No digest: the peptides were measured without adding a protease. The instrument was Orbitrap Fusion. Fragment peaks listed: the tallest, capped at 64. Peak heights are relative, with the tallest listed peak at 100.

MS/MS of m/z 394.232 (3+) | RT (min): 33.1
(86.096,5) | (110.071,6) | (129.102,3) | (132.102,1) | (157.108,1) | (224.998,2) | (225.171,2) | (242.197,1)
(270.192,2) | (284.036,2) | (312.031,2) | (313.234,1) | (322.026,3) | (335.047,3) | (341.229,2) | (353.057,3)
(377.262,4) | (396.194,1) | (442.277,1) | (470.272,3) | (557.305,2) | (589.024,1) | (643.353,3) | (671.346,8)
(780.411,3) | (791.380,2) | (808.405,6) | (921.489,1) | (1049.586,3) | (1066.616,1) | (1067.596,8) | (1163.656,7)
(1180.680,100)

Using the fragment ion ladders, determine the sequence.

The uncharged mass of the precursor at m/z 394.232 (3+) is 1179.674 Da.

Starting from a proton (1.007), the b series reads from the N-terminus:
b2 270.192: +269.185 = a gap consistent with L/I + R
b3 341.229: +71.037 = A
b4 470.272: +129.043 = E
b5 557.305: +87.033 = S
b6 671.346: +114.041 = N
b7 808.405: +137.059 = H
b8 921.489: +113.084 = L/I
b9 1049.586: +128.097 = K
Step from the last b ion to MH+ less water: 113.08 = L/I

Reading, N- to C-terminus: [gap 269.185]AESNHLKL (unresolved stretches are given as masses). Each L may be isoleucine.

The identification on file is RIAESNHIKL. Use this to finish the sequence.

269.185 = RI (calculated 269.185)
Peptide mass: 1179.672 Da (calculated).

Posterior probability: 0.99
Labelled peaks:
132.102 → y1+
270.192 → b2+
341.229 → b3+
470.272 → b4+
557.305 → b5+
671.346 → b6+
808.405 → b7+
921.489 → b8+
1049.586 → b9+
791.380 → b7-NH3+
396.194 → b7-NH3++
242.197 → a2+
313.234 → a3+
442.277 → a4+
643.353 → a6+
780.411 → a7+
1180.680 → precursor+
86.096 → Imm-L/I
110.071 → Imm-H